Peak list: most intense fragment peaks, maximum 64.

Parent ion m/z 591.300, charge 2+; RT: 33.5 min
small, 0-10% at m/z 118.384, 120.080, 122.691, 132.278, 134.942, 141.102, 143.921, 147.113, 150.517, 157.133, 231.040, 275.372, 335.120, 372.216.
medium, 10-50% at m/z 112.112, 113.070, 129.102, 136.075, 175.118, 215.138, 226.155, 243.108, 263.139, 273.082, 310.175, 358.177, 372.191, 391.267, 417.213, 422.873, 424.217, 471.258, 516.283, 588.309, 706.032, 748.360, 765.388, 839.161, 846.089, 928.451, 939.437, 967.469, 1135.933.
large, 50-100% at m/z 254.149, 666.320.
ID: (+26)-LNYVNQNYK [high]
Calculated monoisotopic mass: 1180.5877 Da
Bonds covered: 6 of 8
Protein match: Porin (Fjoh_1779, A5FJ03)
Position in protein: 442-450
Species: Flavobacterium johnsoniae
Measured neutral mass: 1180.585 Da
Peak labels: 112.112 a1+ | 129.102 y1-H2O+ | 136.075 Y immonium | 147.113 y1+ | 226.155 a2+ | 243.108 int(NQ) | 254.149 b2+ | 263.139 int(YV) | 310.175 y2+ | 417.213 b3+ | 424.217 y3+ | 516.283 b4+ | 666.320 y5+ | 748.360 y6-NH3+ | 765.388 y6+ | 928.451 y7+

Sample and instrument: The sample was sourced from Flavobacterium johnsoniae UW101. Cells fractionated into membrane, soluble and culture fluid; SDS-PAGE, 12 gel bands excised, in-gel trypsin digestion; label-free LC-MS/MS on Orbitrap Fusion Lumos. The sample: strain: UW101; extract: SDS-PAGE gel bands, trypsin digest. Protein digestion was performed with trypsin. The peptides were measured on Orbitrap Fusion Lumos.